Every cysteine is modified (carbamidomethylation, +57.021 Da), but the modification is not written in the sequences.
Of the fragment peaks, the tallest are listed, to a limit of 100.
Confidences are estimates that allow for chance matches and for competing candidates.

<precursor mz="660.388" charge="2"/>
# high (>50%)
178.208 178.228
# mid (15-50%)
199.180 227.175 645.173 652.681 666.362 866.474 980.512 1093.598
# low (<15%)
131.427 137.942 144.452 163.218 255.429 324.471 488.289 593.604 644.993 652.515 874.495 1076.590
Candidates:
- LIINSLYK[+114.0429]NK (80%)
- LIINSLYKNK[+114.0429] (5%)
The site of the modification is ambiguous.
From protein: Endoplasmin (HSP90B1, P14625)
Protein positions: 88-97
Protein's organism: Homo sapiens
Observed mass: 1318.761 Da
Fragment ions, taking the likeliest candidate: {"199.180": "a(2)", "227.175": "b(2)", "666.362": "y(4)", "866.474": "y(6)", "980.512": "y(7)", "1076.590": "y(8)-17", "1093.598": "y(8)"}

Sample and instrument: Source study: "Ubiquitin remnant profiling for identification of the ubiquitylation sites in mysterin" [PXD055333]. Organism of origin: Homo sapiens. The sample: strain: HEK293T; material: cells; genotype: mysterin RING finger mutant (H4014N) overexpression; extract: K-ε-GG ubiquitin remnant peptide enrichment. Cleavage enzyme: trypsin. Instrument: Orbitrap Fusion Lumos (fragmentation by HCD).